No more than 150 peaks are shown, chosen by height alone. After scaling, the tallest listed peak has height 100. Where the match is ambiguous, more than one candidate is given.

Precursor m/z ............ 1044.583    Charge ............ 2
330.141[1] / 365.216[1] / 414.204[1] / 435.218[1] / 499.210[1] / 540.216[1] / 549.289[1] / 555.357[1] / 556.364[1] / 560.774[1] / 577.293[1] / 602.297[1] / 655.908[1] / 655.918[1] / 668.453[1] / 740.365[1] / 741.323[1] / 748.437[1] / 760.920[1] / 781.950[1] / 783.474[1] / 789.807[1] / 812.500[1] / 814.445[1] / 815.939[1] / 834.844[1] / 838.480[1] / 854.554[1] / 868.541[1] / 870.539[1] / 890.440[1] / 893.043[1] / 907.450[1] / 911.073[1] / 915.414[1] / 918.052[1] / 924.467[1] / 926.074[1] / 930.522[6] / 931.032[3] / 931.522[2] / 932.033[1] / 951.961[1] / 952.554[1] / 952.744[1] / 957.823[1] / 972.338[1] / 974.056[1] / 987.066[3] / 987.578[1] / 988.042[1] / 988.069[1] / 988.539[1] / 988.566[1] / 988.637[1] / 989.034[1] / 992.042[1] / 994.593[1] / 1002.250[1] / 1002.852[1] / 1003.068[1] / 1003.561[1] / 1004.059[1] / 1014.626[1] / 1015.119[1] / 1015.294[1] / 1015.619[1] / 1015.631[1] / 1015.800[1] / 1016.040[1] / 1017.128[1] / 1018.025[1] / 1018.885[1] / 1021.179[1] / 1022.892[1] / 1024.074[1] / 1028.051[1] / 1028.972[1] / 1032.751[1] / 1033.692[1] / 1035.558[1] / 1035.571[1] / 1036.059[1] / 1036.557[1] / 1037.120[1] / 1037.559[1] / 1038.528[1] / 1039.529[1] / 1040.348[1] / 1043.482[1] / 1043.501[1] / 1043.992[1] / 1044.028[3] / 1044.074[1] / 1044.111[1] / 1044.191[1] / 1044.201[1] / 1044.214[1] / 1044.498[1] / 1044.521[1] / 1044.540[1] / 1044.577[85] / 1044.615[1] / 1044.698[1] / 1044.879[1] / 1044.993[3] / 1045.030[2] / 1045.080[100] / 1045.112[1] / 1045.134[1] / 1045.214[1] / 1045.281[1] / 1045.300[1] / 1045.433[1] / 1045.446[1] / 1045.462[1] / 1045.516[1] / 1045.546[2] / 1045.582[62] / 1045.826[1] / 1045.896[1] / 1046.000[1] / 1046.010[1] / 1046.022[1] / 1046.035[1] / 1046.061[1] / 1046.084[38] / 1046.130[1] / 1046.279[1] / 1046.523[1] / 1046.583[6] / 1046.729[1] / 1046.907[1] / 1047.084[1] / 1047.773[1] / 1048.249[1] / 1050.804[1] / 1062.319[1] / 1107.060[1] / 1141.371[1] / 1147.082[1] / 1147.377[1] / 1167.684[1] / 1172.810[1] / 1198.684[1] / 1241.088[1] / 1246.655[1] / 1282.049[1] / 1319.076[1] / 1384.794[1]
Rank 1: DIPSYKWKTDSVIGPIRL (90%)
PTMs: none
Elemental formula: C97H154N24O27
Monoisotopic mass: 2087.1415 Da
Explained intensity: 25%
Bonds covered: 7 of 17
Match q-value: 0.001
Protein match: CUB and zona pellucida-like domain-containing protein 1 (Cuzd1, P70412)
Organism: Mus musculus
Measured neutral mass: 2087.151 Da
Order not shown by the fragments: P3-S4, Y5-K6, K8-D10, S11-I13, G14-L18
Marked peaks: {"555.357": "y5", "854.554": "y8", "1384.794": "y12", "838.480": "y14^2", "930.522": "y16^2", "987.066": "y17^2", "890.440": "b7", "952.554": "y9-17", "748.437": "y13-17^2", "1035.571": "prec-18^2", "1044.577": "prec^2", "931.032": "y16^2 M+1"}

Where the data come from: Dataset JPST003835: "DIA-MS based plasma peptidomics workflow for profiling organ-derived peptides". The sample was obtained from Mus musculus. Recorded for this sample: material: pancreas; extract: endogenous peptide extract. Take into account that no protease digestion was applied to these peptides. Instrument used: timsTOF HT.